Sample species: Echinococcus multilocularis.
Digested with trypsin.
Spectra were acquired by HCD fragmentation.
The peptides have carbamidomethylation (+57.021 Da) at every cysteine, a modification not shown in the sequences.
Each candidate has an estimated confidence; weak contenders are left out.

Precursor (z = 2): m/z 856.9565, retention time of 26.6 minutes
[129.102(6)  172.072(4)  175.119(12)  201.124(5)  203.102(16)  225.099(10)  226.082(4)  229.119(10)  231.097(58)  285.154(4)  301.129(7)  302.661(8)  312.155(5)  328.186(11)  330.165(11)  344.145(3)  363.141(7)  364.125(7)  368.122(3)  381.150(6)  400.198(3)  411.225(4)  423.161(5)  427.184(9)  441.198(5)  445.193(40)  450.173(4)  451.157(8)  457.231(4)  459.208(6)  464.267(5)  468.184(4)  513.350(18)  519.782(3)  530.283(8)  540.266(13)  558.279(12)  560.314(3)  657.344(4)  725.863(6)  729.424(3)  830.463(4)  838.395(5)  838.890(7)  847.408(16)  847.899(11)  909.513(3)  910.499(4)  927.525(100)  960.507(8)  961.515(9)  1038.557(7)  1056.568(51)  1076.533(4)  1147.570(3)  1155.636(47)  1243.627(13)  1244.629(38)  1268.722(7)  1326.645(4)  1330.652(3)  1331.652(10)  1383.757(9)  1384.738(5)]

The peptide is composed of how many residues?
15 amino acid residues.

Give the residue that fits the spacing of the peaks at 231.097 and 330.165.
Subtraction gives 99.068, which matches the residue mass of valine (V) (99.068).

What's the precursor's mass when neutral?
1711.898 Da. Working: subtract the proton mass 1.00728 from the m/z, then multiply by 2.

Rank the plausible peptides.
TEVDIVEPTSEPLKR (99%)

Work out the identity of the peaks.
175.119: y1, 513.350: y4, 729.424: y6, 927.525: y8, 464.267: y8++, 1056.568: y9, 1155.636: y10, 1268.722: y11, 1383.757: y12, 231.097: b2, 330.165: b3, 445.193: b4, 558.279: b5, 657.344: b6, 909.513: y8-H2O, 910.499: y8-NH3, 1038.557: y9-H2O, 519.782: y9-H2O++, 312.155: b3-H2O, 427.184: b4-H2O, 540.266: b5-H2O, 203.102: a2, 530.283: a5, 201.124: internal EV-CO, 229.119: internal EV, 328.186: internal VDI, 344.145: internal EVD, 457.231: internal EVDI

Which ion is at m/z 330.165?
Identity of m/z 330.165: b3 - the first 3 residues (TEV), charge 1+.

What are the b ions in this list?
b2, b3, b4, b5 and b6.

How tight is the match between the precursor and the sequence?
The computed m/z is 856.9569; the error is therefore -0.5 ppm.

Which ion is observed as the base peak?
The peak at m/z 927.525 comes from y8, that is, the last 8 residues (PTSEPLKR), charge 1+.